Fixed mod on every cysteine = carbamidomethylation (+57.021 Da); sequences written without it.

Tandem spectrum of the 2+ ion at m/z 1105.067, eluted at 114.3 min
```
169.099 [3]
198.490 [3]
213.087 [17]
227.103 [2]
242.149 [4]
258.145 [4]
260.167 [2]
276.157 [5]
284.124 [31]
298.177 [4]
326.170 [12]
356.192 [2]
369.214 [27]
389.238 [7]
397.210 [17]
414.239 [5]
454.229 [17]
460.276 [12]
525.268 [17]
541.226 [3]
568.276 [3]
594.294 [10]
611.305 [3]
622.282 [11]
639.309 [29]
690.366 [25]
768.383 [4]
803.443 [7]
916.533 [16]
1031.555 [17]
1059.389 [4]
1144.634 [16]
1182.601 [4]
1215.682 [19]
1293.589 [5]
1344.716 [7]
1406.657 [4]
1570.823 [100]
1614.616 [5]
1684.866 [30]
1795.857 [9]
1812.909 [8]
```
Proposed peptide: APDIQNPEEALDLITEAIEK (0.99)
Modified residues: none | Intensity explained: 89% | Backbone bonds with an ion: 15 of 19 | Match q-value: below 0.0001 | Protein match: Enolase (SMACR_00379, A0A8S8ZQ61) | Location: 215-234 | Taxon: Sordaria macrospora | Cleavage: one end was not made by the enzyme
Explained peaks:
276.157,y2
389.238,y3
460.276,y4
690.366,y6
803.443,y7
916.533,y8
1031.555,y9
1144.634,y10
1215.682,y11
1344.716,y12
1570.823,y14
1684.866,y15
1812.909,y16
169.099,b2
284.124,b3
397.210,b4
525.268,b5
639.309,b6
1293.589,b12
1406.657,b13
258.145,y2-H2O
622.282,b6-NH3
369.214,a4
213.087,internal PD
227.103,internal PE
242.149,internal IQ
326.170,internal PDI
356.192,internal IQN
454.229,internal PDIQ

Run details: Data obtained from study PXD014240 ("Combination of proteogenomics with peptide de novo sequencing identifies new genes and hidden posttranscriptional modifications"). The sample was obtained from Sordaria macrospora. Sample details: strain: R19027 (wild type); genotype: wild type; genome: PRJNA391581; material: mycelium; time: 7 days; medium: BMM liquid medium; method: trypsin digestion, pH 8. Cleaved with trypsin.